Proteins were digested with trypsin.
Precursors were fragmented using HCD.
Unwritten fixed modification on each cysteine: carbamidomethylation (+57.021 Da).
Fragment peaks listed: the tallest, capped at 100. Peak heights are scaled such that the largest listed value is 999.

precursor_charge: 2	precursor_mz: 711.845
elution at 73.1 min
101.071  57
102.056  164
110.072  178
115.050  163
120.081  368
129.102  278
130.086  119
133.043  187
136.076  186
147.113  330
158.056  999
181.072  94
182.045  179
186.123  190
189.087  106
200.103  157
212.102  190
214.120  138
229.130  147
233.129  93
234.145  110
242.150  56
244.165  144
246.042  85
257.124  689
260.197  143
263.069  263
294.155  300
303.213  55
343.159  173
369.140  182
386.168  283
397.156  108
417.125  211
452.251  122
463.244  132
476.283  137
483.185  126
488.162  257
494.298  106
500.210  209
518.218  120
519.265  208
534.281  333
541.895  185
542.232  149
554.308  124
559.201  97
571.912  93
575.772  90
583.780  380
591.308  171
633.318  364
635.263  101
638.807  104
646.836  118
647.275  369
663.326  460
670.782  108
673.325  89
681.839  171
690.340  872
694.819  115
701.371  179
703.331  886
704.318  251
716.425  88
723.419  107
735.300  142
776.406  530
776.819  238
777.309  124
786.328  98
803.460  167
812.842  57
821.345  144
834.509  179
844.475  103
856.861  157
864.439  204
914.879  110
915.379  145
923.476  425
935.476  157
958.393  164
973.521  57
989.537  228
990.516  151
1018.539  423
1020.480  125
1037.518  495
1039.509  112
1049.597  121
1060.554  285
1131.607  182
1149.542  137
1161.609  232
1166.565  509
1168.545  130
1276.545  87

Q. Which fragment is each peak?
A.
m/z 158.056: b1
m/z 703.331: parent-17^2
m/z 257.124: b2
m/z 776.406: y6
m/z 1166.565: y9
m/z 1037.518: y8
m/z 663.326: y5
m/z 923.476: y7
m/z 583.780: y9^2
m/z 647.275: b5
m/z 120.081: immonium F
m/z 633.318: y10^2
m/z 534.281: y4
m/z 147.113: y1
m/z 386.168: b3
m/z 129.102: y1-18
m/z 500.210: b4
m/z 519.265: y8^2
m/z 133.043: immonium C(cam)
m/z 369.140: b3-17
m/z 343.159: int. VEN
m/z 102.056: immonium E
m/z 229.130: a2
m/z 1149.542: y9-17
m/z 463.244: y3
m/z 483.185: b4-17
m/z 130.086: y1-17
m/z 303.213: y2

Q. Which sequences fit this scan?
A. [Carbamyl]-NVENFLEACRK 99%

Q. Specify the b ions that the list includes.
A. b1, b2, b3, b4 and b5.